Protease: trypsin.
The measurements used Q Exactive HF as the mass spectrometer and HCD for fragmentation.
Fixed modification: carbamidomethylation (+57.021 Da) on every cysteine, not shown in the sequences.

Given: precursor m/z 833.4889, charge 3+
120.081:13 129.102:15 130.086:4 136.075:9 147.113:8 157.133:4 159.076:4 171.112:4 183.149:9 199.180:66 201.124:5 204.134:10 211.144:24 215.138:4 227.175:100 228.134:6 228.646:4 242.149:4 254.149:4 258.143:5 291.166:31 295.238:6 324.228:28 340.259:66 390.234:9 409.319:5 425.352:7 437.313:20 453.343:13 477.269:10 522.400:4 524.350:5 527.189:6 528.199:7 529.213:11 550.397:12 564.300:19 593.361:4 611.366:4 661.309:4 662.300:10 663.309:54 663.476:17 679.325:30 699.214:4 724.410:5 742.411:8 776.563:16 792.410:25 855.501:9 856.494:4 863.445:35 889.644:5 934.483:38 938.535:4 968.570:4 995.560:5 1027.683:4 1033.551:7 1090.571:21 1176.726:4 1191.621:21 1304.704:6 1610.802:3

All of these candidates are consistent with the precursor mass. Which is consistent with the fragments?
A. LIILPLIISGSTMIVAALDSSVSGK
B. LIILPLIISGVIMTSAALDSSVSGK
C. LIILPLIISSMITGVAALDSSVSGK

(C)
Matched b and y ions by option: 18 for A, 17 for B and 21 for C.

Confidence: confident
Fragment matches: y1-H2O (129.10), y1-NH3 (130.09), y1 (147.11), int. TG (159.08), int. VA (171.11), int. LP-CO (183.15), a2 (199.18), int. IS (201.12), y2 (204.13), int. LP (211.14), int. IT (215.14), b2 (227.18), int. GVA (228.13), int. VAA (242.15), int. TGV (258.14), y3 (291.17), int. ILP (324.23), b3 (340.26), y4 (390.23), a4 (425.35), int. IILP (437.31), b4 (453.34), y5 (477.27), a5 (522.40), b5 (550.40), y6 (564.30), y7-H2O (661.31), y7-NH3 (662.30), b6 (663.48), y7 (679.33), b7 (776.56), y8 (792.41), y9 (863.45), b8 (889.64), y10 (934.48), y11 (1033.55), y12 (1090.57), y13 (1191.62), y14 (1304.70)